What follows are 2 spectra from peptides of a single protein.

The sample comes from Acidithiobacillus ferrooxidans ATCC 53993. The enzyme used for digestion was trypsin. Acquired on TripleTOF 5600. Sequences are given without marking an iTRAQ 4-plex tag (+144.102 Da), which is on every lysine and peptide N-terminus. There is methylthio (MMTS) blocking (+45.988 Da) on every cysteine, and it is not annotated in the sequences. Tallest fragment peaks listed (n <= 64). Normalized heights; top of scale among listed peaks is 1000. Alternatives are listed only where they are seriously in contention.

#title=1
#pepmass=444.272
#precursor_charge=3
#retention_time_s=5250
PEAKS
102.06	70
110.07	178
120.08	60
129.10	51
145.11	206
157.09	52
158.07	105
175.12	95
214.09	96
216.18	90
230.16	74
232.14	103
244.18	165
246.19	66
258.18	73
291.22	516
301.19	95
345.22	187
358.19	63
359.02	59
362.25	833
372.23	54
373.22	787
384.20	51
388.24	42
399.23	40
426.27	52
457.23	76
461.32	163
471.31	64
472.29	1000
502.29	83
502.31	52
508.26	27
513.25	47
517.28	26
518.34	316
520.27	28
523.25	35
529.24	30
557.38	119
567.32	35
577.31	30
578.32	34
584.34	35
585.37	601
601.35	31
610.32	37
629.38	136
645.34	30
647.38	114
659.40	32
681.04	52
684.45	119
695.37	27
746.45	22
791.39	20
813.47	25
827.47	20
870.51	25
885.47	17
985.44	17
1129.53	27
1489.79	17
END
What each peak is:
- 291.22: y1 +K
- 362.25: y2 +A
- 461.32: y3 +V
- 518.34: y4 +G
- 647.38: y5 +E
- 746.45: y6 +V
- 373.22: b2 +VE
- 472.29: b3 +V
- 585.37: b4 +L
- 684.45: b5 +V
- 813.47: b6 +E
- 870.51: b7 +G
- 629.38: y5-H2O
- 345.22: a2
- 557.38: a4
Possible identities:
1. VEVLVEGVAK - 99%

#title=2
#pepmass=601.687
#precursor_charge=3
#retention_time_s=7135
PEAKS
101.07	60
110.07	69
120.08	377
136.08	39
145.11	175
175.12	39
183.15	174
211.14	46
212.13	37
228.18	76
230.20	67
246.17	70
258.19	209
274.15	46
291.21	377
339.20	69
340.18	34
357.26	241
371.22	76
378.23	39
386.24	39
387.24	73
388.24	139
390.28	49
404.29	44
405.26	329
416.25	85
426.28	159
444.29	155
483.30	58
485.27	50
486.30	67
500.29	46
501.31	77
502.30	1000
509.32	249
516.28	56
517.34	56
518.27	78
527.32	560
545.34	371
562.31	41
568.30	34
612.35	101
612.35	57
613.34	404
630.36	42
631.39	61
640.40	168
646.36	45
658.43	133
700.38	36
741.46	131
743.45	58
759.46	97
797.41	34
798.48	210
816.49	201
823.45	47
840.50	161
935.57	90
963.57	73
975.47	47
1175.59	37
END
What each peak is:
- 291.21: y1 +K
- 405.26: y2 +N
- 502.30: y3 +P
- 743.45: y5 +IQ
- 840.50: y6 +P
- 258.19: b1 +L
- 357.26: b2 +V
- 444.29: b3 +S
- 545.34: b4 +T
- 658.43: b5 +I
- 816.49: b7 +TG
- 963.57: b8 +F
- 388.24: y2-NH3
- 612.35: y4-H2O
- 613.34: y4-NH3
- 426.28: b3-H2O
- 527.32: b4-H2O
- 741.46: b6-H2O
- 798.48: b7-H2O
- 230.20: a1
- 517.34: a4
- 183.15: int PI-CO
- 211.14: int PI
- 339.20: int PIQ
- 120.08: imm F
- 145.11: intact tag
Possible identities:
1. LVSTITGFPIQPNK - 99%

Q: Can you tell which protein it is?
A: 2-isopropylmalate synthase (leuA-1, B7J7R3).

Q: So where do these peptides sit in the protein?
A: LVSTITGFPIQPNK (275-288), VEVLVEGVAK (413-422).

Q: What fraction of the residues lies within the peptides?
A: A total of 24 of 513 residues (5%).